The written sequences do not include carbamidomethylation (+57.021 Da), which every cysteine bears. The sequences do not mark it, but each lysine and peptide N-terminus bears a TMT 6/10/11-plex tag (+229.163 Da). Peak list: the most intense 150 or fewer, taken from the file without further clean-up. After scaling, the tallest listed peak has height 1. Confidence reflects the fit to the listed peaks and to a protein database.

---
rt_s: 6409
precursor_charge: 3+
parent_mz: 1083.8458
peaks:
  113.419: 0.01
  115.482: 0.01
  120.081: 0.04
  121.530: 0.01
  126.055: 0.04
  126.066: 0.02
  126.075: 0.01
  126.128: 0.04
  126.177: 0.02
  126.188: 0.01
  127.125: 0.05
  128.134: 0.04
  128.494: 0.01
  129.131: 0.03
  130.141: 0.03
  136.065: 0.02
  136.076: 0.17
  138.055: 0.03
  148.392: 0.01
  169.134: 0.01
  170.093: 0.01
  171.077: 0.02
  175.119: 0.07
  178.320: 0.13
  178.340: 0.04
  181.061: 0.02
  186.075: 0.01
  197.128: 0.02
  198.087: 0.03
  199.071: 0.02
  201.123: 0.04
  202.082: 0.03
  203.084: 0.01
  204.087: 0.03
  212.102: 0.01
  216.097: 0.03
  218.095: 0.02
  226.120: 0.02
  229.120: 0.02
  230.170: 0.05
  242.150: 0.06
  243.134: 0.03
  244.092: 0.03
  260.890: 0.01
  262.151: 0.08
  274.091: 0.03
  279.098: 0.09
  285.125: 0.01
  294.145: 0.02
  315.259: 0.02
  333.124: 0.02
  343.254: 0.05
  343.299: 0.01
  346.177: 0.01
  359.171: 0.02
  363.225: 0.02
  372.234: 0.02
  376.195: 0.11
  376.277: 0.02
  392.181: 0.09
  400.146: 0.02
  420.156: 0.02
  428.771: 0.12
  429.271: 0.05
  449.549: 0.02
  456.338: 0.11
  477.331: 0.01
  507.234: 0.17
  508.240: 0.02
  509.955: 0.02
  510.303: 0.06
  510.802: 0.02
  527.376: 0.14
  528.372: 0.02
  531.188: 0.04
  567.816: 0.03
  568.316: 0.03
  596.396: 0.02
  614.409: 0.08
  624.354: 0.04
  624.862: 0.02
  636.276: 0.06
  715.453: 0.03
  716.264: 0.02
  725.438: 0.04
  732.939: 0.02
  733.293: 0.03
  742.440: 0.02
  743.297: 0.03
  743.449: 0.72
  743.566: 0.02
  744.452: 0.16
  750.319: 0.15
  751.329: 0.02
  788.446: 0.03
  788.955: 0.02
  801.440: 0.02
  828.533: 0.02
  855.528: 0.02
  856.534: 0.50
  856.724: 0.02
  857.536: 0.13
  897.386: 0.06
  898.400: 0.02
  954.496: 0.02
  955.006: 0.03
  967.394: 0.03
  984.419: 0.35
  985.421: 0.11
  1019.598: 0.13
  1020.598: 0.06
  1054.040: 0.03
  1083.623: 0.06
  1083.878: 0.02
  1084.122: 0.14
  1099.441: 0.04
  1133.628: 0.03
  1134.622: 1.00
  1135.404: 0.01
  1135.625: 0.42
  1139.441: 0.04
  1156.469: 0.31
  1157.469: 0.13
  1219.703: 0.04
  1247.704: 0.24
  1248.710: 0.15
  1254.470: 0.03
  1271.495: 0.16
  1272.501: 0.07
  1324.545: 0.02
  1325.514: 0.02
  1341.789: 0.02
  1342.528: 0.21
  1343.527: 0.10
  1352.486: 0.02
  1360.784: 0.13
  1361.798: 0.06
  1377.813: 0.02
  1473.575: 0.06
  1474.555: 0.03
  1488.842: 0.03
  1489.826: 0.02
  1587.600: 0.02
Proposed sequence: LLASEIYDILQSSNMADGDSFNEMNSR
Certainty: high, 99%
Precursor mass error: -0.4 ppm; Backbone bonds with an ion: 24 of 26; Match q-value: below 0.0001; Species: Homo sapiens; Precursor neutral mass: 3248.516 Da; Order taken from the database: S12-N14
Fragment ions: 1134.62 -> b8, 743.45 -> b5, 856.53 -> b6, 1135.63 -> b8 M+1, 984.42 -> y8, 1156.47 -> y10, 1247.70 -> b9, 1342.53 -> y12, 136.08 -> imm. Y, 507.23 -> y4, 744.45 -> b5 M+1, 1271.50 -> y11, 750.32 -> y6, 1248.71 -> b9 M+1, 527.38 -> b3, 1019.60 -> b7, 857.54 -> b6 M+1, 1360.78 -> b10, 1157.47 -> y10 M+1, 456.34 -> b2, 376.20 -> y3, 985.42 -> y8 M+1, 1343.53 -> y12 M+1, 392.18 -> internal IYD, 279.10 -> internal YD, 262.15 -> y2, 614.41 -> b4, 175.12 -> y1, 1272.50 -> y11 M+1, 1361.80 -> b10 M+1, 636.28 -> y5, 242.15 -> internal LQ, 1473.58 -> y13, 897.39 -> y7, 1020.60 -> b7 M+1, 230.17 -> intact tag, 343.25 -> b1, 127.13 -> reporter, 128.13 -> reporter, 1139.44 -> y10-NH3, 1099.44 -> y9, 725.44 -> b5-H2O, 126.13 -> reporter, 201.12 -> internal DI-CO, 120.08 -> imm. F, 129.13 -> reporter, 243.13 -> internal EI, 130.14 -> reporter, 715.45 -> a5, 198.09 -> internal QS-H2O, 216.10 -> internal QS, 1254.47 -> y11-NH3, 202.08 -> internal SN, 244.09 -> internal NE, 733.29 -> y6-NH3, 1488.84 -> b11, 967.39 -> y8-NH3, 420.16 -> internal SSNM, 359.17 -> y3-NH3, 828.53 -> a6, 1325.51 -> y12-NH3, 508.24 -> y4 M+1, 333.12 -> internal SNM, 315.26 -> a1, 751.33 -> y6 M+1, 229.12 -> internal DI, 596.40 -> b4-H2O, 203.08 -> internal MA

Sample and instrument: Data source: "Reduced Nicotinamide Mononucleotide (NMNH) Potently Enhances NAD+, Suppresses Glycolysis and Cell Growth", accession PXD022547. Biological source: Homo sapiens. Sample conditions: material: cultured cells. Proteolytic enzyme: trypsin. Tandem mass spectra were obtained on Orbitrap Fusion Lumos by means of HCD fragmentation.